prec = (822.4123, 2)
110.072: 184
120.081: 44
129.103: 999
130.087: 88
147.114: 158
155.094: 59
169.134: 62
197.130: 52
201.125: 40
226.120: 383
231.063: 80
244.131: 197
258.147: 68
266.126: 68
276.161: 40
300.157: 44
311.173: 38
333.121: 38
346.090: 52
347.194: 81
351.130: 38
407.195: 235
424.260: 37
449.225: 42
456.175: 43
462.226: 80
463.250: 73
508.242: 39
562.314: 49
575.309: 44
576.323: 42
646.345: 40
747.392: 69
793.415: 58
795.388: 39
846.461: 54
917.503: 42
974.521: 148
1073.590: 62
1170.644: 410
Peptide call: DDDKPVGGITALDAEK
Probability: 99%
Alternatives: none close
Formula: C69H114N18O28
Calculated monoisotopic mass: 1642.8050 Da
Precursor error: +3.1 ppm
Share of listed intensity explained: 60%
Bonds covered: 13 of 15
Protein match: Slk19p (KER1, Q5ADT0)
Location: 1065-1080
Residues whose order the peaks leave open: G8-I9
Fragment matches: 147.11 [y1], 276.16 [y2], 347.19 [y3], 462.23 [y4], 575.31 [y5], 646.35 [y6], 747.39 [y7], 917.50 [y9], 974.52 [y10], 1073.59 [y11], 1170.64 [y12], 231.06 [b2], 346.09 [b3], 449.23 [b9 2+], 129.10 [y1-H2O], 130.09 [y1-NH3], 258.15 [y2-H2O], 456.18 [b4-H2O], 300.16 [int(ALD)], 311.17 [int(PVGG)], 424.26 [int(PVGGI)]

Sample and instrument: organism=Candida albicans. Sample conditions: material: isolated mitochondria; extract: FASP trypsin digest. The peptides come from proteins digested with trypsin. The mass spectrometer used was LTQ Orbitrap Elite, with HCD as the fragmentation method.